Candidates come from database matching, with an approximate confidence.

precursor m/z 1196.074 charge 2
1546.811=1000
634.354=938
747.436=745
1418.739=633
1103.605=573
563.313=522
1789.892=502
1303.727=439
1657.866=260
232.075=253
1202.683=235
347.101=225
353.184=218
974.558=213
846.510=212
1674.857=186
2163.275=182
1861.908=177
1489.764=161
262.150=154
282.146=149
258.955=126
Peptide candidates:
  EGLAC[Carbamidomethyl]ADQGADTVEQVIASTLSR: 0.99
Monoisotopic mass: 2390.1384 Da; Intensity explained: 94%; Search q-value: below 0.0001; Taxon: Myxococcus xanthus; Precursor neutral mass: 2390.133 Da; Residues the ladder does not order: E1-A6, S19-L21, S22-R23
Explained peaks: 262.150 is y2, 563.313 is y5, 634.354 is y6, 747.436 is y7, 846.510 is y8, 974.558 is y9, 1103.605 is y10, 1202.683 is y11, 1303.727 is y12, 1418.739 is y13, 1489.764 is y14, 1546.811 is y15, 1674.857 is y16, 1789.892 is y17, 1657.866 is y16-NH3, 282.146 is b3-H2O, 353.184 is b4-H2O, 232.075 is int(AC[Carbamidomethyl]), 347.101 is int(C[Carbamidomethyl]AD)

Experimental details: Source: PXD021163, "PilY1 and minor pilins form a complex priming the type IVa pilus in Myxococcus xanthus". The origin of the sample is Myxococcus xanthus DK 1622. Conditions of this sample: strain: DK1622 derivative. The proteins underwent trypsin digestion. The experiment used Q Exactive as its mass spectrometer.